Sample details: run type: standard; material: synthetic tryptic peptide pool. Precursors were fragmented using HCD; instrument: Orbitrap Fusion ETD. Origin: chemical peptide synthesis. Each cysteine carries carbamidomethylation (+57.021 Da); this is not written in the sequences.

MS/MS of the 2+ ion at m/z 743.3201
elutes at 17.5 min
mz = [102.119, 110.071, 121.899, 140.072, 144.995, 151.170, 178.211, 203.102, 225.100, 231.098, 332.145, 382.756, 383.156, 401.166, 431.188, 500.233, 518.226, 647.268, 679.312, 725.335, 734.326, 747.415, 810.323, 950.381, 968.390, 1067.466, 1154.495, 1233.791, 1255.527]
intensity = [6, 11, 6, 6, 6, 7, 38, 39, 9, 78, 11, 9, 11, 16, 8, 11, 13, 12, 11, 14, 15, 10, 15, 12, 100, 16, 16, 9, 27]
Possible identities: {"TETSVGTYESHSTS": "99%"}
PTMs: none
Chemical formula: C60H92N16O28
Monoisotopic mass: 1484.6267 Da
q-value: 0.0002
Peaks accounted for: 231.10 [b2] | 203.10 [a2] | 1255.53 [y12] | 1154.50 [y11] | 1067.47 [y10] | 401.17 [b4-H2O] | 810.32 [y7] | 734.33 [precursor-H2O^2] | 647.27 [y6] | 500.23 [b5-H2O] | 110.07 [imm H] | 332.15 [b3] | 225.10 [SH internal] | 431.19 [y4]